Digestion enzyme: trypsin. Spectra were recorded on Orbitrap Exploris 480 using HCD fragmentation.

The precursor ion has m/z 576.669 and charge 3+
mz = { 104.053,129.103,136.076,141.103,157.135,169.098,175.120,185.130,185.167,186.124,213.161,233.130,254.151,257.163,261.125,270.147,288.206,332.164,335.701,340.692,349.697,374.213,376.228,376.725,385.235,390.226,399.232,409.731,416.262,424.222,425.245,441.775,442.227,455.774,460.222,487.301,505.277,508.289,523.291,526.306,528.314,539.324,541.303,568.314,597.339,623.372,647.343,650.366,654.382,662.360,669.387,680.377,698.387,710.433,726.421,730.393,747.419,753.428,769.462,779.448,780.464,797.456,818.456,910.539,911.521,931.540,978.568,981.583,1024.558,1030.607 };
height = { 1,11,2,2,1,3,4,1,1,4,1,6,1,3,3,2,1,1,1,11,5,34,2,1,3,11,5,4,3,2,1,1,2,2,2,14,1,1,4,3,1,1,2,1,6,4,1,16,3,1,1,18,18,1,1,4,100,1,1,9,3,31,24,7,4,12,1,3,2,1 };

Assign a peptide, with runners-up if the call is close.
1. AGKPATATVLAPYAQLR (prob. 0.99)

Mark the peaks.
175.12 is y1 | 288.21 is y2 | 416.26 is y3 | 487.30 is y4 | 650.37 is y5 | 747.42 is y6 | 374.21 is y6^2 | 818.46 is y7 | 409.73 is y7^2 | 931.54 is y8 | 1030.61 is y9 | 257.16 is b3 | 526.31 is b6 | 597.34 is b7 | 698.39 is b8 | 349.70 is b8^2 | 797.46 is b9 | 399.23 is b9^2 | 910.54 is b10 | 455.77 is b10^2 | 981.58 is b11 | 730.39 is y6-NH3 | 169.10 is b4-NH3^2 | 508.29 is b6-H2O | 680.38 is b8-H2O | 340.69 is b8-H2O^2 | 779.45 is b9-H2O | 390.23 is b9-H2O^2 | 769.46 is a9 | 157.14 is internal LA-CO | 185.13 is internal LA | 185.17 is internal VL-CO | 186.12 is internal GK | 213.16 is internal VL | 233.13 is internal PY-CO | 261.13 is internal PY | 270.15 is internal PAT | 332.16 is internal APY | 460.22 is internal PYAQ | 541.30 is internal PATATV | 136.08 is Y immonium

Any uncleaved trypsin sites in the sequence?
Count: 0.

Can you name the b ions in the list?
b3, b6, b7, b8, b9, b10 and b11.

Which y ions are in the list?
y1, y2, y3, y4, y5, y6, y7, y8 and y9.